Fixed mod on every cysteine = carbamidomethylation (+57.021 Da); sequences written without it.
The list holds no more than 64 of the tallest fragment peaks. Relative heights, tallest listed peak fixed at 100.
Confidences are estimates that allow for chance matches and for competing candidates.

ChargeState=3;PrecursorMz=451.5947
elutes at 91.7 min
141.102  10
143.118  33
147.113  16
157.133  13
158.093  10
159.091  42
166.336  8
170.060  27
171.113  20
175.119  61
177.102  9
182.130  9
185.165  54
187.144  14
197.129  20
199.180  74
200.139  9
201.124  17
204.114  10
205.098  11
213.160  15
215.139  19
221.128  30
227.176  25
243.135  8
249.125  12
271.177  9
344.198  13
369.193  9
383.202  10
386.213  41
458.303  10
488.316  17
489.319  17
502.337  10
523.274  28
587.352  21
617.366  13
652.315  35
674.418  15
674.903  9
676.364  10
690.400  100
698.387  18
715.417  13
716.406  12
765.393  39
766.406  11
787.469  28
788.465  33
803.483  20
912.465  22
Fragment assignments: 175.119 -> y1; 386.213 -> y3; 523.274 -> y4; 652.315 -> y5; 765.393 -> y6; 383.202 -> y6++; 912.465 -> y7; 227.176 -> b2; 158.093 -> y1-NH3; 369.193 -> y3-NH3; 199.180 -> a2
Best candidate: LLLTFIEHPNR 0.99
Chemical formula: C63H101N17O16
Monoisotopic mass: 1351.7612 Da
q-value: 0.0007
From protein: DNA-binding response regulator in two-component regulatory system with EnvZ (ompR, Q1LHM7)
Location: 191-201

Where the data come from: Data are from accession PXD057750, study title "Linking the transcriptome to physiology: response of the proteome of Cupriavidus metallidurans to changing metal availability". Sample species: Cupriavidus metallidurans CH34. Sample conditions: medium: Tris-buffered mineral salt medium with sodium gluconate. Protease for the digest: trypsin. Mass spectrometer: Orbitrap Exploris 480. Fragmentation method: HCD.